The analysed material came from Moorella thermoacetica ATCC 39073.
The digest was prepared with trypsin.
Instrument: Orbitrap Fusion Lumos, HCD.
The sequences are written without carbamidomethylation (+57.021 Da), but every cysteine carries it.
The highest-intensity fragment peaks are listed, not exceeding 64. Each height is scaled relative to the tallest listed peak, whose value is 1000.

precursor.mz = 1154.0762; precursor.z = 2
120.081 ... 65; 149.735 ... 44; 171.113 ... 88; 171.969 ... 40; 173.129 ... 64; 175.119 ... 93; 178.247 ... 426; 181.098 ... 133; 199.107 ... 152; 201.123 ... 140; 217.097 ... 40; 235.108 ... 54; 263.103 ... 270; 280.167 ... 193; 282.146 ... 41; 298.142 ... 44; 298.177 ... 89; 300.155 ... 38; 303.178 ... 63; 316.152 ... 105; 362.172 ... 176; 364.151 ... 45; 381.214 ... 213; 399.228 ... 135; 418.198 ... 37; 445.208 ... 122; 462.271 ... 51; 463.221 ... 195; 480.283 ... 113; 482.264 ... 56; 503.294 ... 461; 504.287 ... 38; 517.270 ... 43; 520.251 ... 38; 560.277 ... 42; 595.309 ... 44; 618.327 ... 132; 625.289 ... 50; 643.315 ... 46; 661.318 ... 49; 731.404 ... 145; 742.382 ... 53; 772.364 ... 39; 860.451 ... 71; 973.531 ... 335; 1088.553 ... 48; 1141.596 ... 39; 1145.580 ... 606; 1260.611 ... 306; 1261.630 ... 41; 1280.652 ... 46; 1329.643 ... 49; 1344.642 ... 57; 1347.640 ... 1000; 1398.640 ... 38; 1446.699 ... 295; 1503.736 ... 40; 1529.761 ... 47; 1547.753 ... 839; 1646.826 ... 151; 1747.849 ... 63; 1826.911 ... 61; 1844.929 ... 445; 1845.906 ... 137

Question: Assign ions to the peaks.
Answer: 175.12 y1 +R, 303.18 y2 +Q, 503.29 y4 +TV, 618.33 y5 +D, 731.40 y6 +I, 860.45 y7 +E, 973.53 y8 +L, 1088.55 y9 +D, 1145.58 y10 +G, 1260.61 y11 +D, 1347.64 y12 +S, 1446.70 y13 +V, 1547.75 y14 +T, 1646.83 y15 +V, 1844.93 y17 +PT, 263.10 b2 +FD, 362.17 b3 +V, 463.22 b4 +T, 560.28 b5 +P, 661.32 b6 +T, 1329.64 y12-H2O, 1529.76 y14-H2O, 1826.91 y17-H2O, 445.21 b4-H2O, 643.32 b6-H2O, 742.38 b7-H2O, 235.11 a2, 171.11 internal TP-CO, 173.13 internal VT-CO, 181.10 internal TP-H2O, 199.11 internal TP, 201.12 internal VT, 280.17 internal VTP-H2O, 282.15 internal TPT-H2O, 298.14 internal DVT-H2O, 298.18 internal VTP, 300.16 internal TPT, 316.15 internal DVT, 120.08 imm. F

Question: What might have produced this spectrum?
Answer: FDVTPTVTVSDGDLEIDTVQR [very strong]